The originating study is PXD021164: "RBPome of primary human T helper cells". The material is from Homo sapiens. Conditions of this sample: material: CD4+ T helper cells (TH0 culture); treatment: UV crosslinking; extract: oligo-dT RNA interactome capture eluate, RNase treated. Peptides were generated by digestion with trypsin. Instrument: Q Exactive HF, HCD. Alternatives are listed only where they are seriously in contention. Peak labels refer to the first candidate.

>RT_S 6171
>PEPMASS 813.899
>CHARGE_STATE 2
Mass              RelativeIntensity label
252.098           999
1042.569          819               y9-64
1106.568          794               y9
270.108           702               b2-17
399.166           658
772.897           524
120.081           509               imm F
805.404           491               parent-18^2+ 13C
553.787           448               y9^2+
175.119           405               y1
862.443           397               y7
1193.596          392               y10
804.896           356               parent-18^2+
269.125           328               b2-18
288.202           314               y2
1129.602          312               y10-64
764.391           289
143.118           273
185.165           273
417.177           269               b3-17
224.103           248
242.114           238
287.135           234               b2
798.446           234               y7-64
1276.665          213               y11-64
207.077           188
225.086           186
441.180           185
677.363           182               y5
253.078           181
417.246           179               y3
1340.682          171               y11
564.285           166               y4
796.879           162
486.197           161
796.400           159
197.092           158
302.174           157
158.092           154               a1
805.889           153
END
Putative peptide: [+57.0215]-QTFSPFGQIM[+15.9949]EIR
ID confidence: tentative, 50%
Measured neutral mass: 1625.783 Da